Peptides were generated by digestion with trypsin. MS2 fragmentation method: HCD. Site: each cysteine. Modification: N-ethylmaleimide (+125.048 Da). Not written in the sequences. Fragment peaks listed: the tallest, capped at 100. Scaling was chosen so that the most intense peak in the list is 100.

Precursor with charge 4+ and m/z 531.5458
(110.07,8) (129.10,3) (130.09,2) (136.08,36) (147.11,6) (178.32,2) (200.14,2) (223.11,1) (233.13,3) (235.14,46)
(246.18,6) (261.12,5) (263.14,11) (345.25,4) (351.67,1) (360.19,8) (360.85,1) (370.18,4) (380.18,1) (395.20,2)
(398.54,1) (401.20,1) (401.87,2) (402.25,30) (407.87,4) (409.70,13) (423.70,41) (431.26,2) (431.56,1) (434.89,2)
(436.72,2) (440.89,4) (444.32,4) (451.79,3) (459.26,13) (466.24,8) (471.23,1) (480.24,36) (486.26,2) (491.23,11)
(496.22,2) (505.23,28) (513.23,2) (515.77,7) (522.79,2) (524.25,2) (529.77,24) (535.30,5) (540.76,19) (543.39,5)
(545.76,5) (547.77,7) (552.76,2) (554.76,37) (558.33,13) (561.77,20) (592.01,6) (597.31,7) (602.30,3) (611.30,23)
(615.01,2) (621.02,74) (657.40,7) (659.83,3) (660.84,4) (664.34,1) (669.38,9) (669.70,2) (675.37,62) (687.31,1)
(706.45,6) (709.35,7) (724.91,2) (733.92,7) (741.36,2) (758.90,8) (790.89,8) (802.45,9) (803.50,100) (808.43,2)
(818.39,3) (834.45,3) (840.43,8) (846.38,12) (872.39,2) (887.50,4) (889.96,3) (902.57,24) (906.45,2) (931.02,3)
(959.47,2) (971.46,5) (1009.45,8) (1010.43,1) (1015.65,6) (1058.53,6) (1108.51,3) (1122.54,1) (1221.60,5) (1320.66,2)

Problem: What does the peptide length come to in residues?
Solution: 20 residues in total.

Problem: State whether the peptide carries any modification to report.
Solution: No, none to report.

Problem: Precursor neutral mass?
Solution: Applying (m/z − 1.00728) × 4 yields 2122.154 Da.

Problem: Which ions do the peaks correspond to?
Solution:
147.11: y1 +K
246.18: y2 +V
345.25: y3 +V
444.32: y4 +V
543.39: y5 +V
706.45: y6 +Y
803.50: y7 +P
402.25: y7^2
902.57: y8 +V
451.79: y8^2
1015.65: y9 +I
733.92: y14^2
802.45: y15^2 +H
535.30: y15^3
887.50: y17^2 +GL
592.01: y17^3
931.02: y18^2 +S
621.02: y18^3
675.37: y19^3 +Y
263.14: b2 +VY
971.46: b10
1108.51: b11 +H
554.76: b11^2
370.18: b11^3
1221.60: b12 +I
611.30: b12^2
407.87: b12^3
1320.66: b13 +V
660.84: b13^2
440.89: b13^3
790.89: b15^2 +PY
840.43: b16^2 +V
889.96: b17^2 +V
129.10: y1-H2O
130.09: y1-NH3
724.91: y14-H2O^2
545.76: b11-H2O^2
602.30: b12-H2O^2
235.14: a2
233.13: internal PY-CO
261.12: internal PY
360.19: internal VPY
395.20: internal SGLH
459.26: internal VPYV
558.33: internal PYVVV
657.40: internal PYVVVV
110.07: imm H
136.08: imm Y

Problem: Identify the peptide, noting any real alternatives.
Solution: VYSGLHEAGGHIVPYVVVVK [99%]

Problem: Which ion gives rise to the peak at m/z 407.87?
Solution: mz=407.87; ion=b12^3; description=the first 12 residues (VYSGLHEAGGHI), charge 3+

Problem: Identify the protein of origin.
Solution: chitin synthase (Rt10032_c02g1003, A0A511KAK2, Rhodotorula toruloides), residues 1369 to 1388; it is shared, with other genes numbering 3.